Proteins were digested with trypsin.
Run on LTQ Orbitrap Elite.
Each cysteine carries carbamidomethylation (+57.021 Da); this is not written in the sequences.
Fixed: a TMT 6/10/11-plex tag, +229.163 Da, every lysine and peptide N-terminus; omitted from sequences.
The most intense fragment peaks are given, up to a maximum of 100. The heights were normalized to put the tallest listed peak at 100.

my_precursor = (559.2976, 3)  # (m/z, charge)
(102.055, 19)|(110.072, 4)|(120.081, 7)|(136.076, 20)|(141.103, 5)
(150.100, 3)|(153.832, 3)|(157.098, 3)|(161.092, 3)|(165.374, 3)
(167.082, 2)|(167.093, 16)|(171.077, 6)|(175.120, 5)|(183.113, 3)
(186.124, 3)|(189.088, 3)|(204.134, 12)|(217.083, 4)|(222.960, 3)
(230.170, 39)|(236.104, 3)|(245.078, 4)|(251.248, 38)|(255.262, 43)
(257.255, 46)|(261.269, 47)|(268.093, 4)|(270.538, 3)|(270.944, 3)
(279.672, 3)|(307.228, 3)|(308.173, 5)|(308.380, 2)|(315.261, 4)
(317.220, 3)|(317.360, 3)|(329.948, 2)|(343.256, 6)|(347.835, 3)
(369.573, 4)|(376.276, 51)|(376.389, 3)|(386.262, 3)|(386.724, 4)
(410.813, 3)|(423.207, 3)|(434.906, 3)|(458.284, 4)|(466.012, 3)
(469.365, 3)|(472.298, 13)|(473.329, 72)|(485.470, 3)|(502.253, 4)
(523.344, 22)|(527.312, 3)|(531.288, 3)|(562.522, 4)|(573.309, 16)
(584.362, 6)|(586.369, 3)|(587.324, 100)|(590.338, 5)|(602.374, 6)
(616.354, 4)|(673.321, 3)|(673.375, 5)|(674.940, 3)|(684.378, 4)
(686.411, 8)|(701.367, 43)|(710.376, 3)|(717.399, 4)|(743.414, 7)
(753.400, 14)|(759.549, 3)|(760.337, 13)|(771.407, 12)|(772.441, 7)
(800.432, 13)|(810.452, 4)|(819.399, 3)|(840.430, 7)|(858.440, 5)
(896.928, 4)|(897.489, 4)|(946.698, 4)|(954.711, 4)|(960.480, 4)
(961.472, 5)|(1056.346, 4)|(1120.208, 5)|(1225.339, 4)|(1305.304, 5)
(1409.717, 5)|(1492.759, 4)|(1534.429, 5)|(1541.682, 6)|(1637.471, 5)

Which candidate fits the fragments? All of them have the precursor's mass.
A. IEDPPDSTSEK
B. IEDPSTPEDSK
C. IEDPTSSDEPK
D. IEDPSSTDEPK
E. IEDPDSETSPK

D = IEDPSSTDEPK. How many b and y ions match? 5 for A, 6 for B, 8 for C, 10 for D and 6 for E.

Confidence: 0.99
Interpreted peaks:
* 376.276 = y1
* 473.329 = y2
* 602.374 = y3
* 717.399 = y4
* 343.256 = b1
* 472.298 = b2
* 587.324 = b3
* 684.378 = b4
* 771.407 = b5
* 858.440 = b6
* 584.362 = y3-H2O
* 800.432 = y5-H2O
* 753.400 = b5-H2O
* 840.430 = b6-H2O
* 315.261 = a1
* 743.414 = a5
* 102.055 = Imm-E
* 230.170 = cleaved tag